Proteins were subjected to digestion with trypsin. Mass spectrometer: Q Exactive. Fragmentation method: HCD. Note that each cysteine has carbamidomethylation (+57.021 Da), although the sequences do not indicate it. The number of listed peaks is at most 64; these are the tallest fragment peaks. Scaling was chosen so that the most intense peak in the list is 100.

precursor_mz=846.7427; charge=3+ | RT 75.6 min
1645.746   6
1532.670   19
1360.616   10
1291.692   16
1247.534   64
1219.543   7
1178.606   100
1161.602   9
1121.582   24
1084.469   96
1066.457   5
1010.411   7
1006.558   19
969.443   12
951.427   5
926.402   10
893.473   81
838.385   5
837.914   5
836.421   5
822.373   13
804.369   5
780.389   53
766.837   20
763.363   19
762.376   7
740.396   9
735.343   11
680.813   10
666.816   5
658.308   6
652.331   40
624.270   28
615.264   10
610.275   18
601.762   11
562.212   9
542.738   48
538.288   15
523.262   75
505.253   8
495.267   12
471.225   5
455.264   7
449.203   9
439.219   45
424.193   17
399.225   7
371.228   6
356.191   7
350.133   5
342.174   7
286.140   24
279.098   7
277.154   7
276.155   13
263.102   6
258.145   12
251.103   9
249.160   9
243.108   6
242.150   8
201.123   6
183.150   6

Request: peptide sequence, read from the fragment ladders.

The precursor ion (m/z 846.7427, charge 3+) has a neutral mass of 2537.206 Da.

Series: y; read from: C-terminus; start: water plus a proton (19.018):
y2 276.155: +257.137 = a gap, perhaps E + K, or R + T
y3 439.219: +163.064 = Y
y4 538.288: +99.069 = V
y5 652.331: +114.043 = N
y6 780.389: +128.058 = Q
y7 893.473: +113.084 = L/I
y8 1006.558: +113.085 = L/I
y9 1121.582: +115.024 = D
y10 1178.606: +57.024 = G
y11 1291.692: +113.086 = L/I
MH+ - last y ion: 1246.52 = a stretch that the mass alone does not identify

b series, N-terminal end first, starting from the mass of a proton (1.007):
b 424.193: +423.186 = a stretch that the mass alone does not identify
b 523.262: +99.069 = V
b 735.343: +212.081 = a gap, perhaps D + P
b 822.373: +87.030 = S
b 969.443: +147.070 = F
b 1084.469: +115.026 = D
b 1247.534: +163.065 = Y
b 1360.616: +113.082 = L/I
b 1532.670: +172.054 = a gap, perhaps D + G
b 1645.746: +113.076 = L/I

The steps fix [gap 423.186]V[gap 212.081]SFDYLGDLLQNVY[gap 257.137], where a mass stands for residues that they leave open. Any L could be I.

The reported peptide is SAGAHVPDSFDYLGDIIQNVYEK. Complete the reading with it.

SAGAH accounts for the 423.186 gap (calc. 423.187).
PD accounts for the 212.081 gap (calc. 212.080).
EK accounts for the 257.137 gap (calc. 257.138).
The whole peptide comes to 2537.207 Da, against 2537.206 measured.

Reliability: 99%
Fragment ions: 1178.606 is y10; 1084.469 is b11; 893.473 is y7; 523.262 is b6; 1247.534 is b12; 780.389 is y6; 542.738 is b11 2+; 439.219 is y3; 652.331 is y5; 624.270 is b12 2+; 1121.582 is y9; 286.140 is int(LGD); 766.837 is b15 2+; 763.363 is y6-NH3; 1006.558 is y8; 1532.670 is b15; 424.193 is b5; 1291.692 is y11; 538.288 is y4; 822.373 is b9; 276.155 is y2; 258.145 is y2-H2O; 495.267 is y8-NH3 2+; 969.443 is b10; 735.343 is b8; 1360.616 is b13; 680.813 is b13 2+; 615.264 is b12-H2O 2+; 251.103 is int(DY-CO); 449.203 is int(DYLG); 562.212 is int(PDSFD); 249.160 is int(YL-CO); 242.150 is int(IQ); 505.253 is b6-H2O; 356.191 is int(IQN); 399.225 is int(LGDI); 1219.543 is a12; 279.098 is int(DY); 455.264 is int(IQNV); 762.376 is y6-H2O; 277.154 is int(YL); 263.102 is int(FD); 243.108 is int(QN); 1645.746 is b16; 804.369 is b9-H2O; 1066.457 is b11-H2O; 951.427 is b10-H2O; 350.133 is int(DSF)